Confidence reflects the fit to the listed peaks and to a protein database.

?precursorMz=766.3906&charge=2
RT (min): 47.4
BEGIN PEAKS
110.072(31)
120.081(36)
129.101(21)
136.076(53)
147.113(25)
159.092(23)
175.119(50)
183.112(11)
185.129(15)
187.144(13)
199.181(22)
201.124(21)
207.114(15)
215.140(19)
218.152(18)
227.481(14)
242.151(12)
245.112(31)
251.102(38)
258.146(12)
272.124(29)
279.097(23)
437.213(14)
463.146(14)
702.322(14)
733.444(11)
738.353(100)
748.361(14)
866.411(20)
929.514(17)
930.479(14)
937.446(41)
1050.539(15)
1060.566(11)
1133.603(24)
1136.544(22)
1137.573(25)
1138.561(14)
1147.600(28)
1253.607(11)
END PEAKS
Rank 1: VDGISMSFHNLLAK, 90%
Modifications: none
Molecular formula: C68H110N18O20S
Theoretical neutral mass: 1530.7864 Da
Bond coverage: 6 of 13
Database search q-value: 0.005
Explained peaks: 110.072 H immonium, 120.081 F immonium, 129.101 y1-H2O+, 147.113 y1+, 201.124 y2-NH3+, 218.152 y2+, 258.146 int GIS, 272.124 b3+, 929.514 y8+, 1060.566 y9+, 1147.600 y10+

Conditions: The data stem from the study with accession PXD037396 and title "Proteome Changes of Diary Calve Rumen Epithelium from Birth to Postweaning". Source species: Bos taurus. Sample details: strain: Holstein; material: rumen epithelium. The proteins were cleaved with trypsin. Note that the data were acquired on Q Exactive HF with HCD fragmentation.